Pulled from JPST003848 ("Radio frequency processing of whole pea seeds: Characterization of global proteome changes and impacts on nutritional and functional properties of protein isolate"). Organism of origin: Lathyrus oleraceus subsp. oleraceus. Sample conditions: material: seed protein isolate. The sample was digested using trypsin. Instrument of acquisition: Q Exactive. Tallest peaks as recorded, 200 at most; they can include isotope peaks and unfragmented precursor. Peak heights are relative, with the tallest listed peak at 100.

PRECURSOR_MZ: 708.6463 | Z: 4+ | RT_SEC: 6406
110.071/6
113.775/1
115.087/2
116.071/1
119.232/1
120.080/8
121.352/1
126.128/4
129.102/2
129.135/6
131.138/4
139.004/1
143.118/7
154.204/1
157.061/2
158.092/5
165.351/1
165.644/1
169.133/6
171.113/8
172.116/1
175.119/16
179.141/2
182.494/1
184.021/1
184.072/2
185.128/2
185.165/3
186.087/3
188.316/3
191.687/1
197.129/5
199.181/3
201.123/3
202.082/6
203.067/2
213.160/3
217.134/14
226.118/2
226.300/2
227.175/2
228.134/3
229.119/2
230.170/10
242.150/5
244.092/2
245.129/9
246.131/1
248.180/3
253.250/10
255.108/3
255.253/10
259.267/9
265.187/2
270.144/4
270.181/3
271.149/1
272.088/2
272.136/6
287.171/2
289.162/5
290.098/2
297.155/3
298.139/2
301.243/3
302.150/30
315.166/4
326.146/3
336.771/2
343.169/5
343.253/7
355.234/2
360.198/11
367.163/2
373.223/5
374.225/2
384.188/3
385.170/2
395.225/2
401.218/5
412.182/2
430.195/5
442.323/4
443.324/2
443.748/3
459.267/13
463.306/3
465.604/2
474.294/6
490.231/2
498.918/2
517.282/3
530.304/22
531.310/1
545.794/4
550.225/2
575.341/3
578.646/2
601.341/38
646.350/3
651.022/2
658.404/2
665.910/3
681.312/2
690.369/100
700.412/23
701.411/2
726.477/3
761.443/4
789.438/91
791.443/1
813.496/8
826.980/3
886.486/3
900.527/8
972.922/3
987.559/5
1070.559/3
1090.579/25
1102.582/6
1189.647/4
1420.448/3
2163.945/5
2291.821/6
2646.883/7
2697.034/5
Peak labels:
- 175.119: y(1) +R
- 289.162: y(2) +N
- 360.198: y(3) +A
- 459.267: y(4) +V
- 530.304: y(5) +A
- 601.341: y(6) +A
- 700.412: y(7) +V
- 813.496: y(8) +L
- 900.527: y(9) +S
- 987.559: y(10) +S
- 1102.582: y(11) +D
- 343.253: b(1) +(tmt)-L
- 474.294: b(2) +M
- 575.341: b(3) +T
- 690.369: b(4) +D
- 789.438: b(5) +V
- 886.486: b(6) +P
- 1090.579: b(8) +FG
- 1189.647: b(9) +V
- 158.092: y(1)-NH3
- 271.149: y(2)-H2O
- 272.136: y(2)-NH3
- 343.169: y(3)-NH3
- 761.443: a(5)
- 143.118: int GL-CO
- 169.133: int VP-CO
- 171.113: int GL
- 184.072: int SGG-H2O
- 185.165: int VL-CO
- 186.087: int AN
- 197.129: int VP
- 199.181: int LL-CO
- 201.123: int LS
- 202.082: int SGG
- 203.067: int DS
- 213.160: int VL
- 217.134: int PF-CO
- 227.175: int LL
- 228.134: int GGL
- 229.119: int LD
- 242.150: int VAA
- 245.129: int PF
- 270.181: int GVL
- 272.088: int DSS-H2O
- 290.098: int DSS
- 302.150: int PFG
- 315.166: int LSGG
- 355.234: int LVAA
- 401.218: int VPFG
- 120.080: immonium F
- 230.170: tag ion
- 126.128: tag reporter
- 129.135: tag reporter
- 131.138: tag reporter
- 172.116: int GL iso1
- 246.131: int PF iso1
- 531.310: y(5) iso1
- 701.411: y(7) iso1
Peptide call: (tmt)-LMTDVPFGVLLSGGLDSSLVAAVANR - secure
Chemical formula: C123[13C]4H212N31[15N]O38S
Intensity explained: 74%
Protein match: Asparagine synthetase [glutamine-hydrolyzing] (KIW84_052709, A0A9D5ACB3)
Observed mass: 2830.556 Da